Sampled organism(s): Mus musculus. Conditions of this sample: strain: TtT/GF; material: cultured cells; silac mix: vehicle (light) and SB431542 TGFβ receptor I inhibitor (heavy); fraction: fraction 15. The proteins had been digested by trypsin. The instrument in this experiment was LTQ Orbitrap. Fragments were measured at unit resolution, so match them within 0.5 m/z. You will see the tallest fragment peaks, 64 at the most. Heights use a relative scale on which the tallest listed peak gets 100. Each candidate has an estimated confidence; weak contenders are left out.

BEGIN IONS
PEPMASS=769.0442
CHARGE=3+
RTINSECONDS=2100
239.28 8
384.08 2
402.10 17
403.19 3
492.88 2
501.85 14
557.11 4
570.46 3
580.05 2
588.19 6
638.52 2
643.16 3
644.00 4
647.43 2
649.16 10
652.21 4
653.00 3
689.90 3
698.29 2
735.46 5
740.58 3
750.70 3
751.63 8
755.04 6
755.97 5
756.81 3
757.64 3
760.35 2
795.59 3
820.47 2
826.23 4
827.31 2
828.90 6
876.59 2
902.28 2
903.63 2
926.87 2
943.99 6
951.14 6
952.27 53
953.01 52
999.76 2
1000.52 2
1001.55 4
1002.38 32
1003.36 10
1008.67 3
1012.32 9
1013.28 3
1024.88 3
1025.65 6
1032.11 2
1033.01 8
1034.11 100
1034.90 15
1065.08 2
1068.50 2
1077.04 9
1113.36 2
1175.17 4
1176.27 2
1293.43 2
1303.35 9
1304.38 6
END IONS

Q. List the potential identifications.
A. THYPAQQGEYQPQQPVYHK[+6.0201] (prob. 99%)

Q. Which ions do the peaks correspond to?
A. 1034.11 is y17++ | 952.27 is y16++ | 1002.38 is y8 | 402.10 is b3 | 501.85 is y8++ | 1003.36 is y8 isotope | 649.16 is y5 | 1303.35 is b11 | 1077.04 is b18++ | 1012.32 is b9 | 239.28 is b2 | 588.19 is b10++ | 1304.38 is b11 isotope | 828.90 is b14++ | 652.21 is b11++ | 826.23 is b7 | 740.58 is y12++ | 403.19 is b3 isotope | 1013.28 is b9 isotope | 698.29 is b6 | 384.08 is b3-H2O | 760.35 is y6-NH3 | 827.31 is b7 isotope

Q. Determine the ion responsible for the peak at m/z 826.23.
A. The peak at m/z 826.23 is assigned to b7, which represents the first 7 residues (THYPAQQ), charge 1+.

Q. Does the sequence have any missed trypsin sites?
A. The peptide contains none.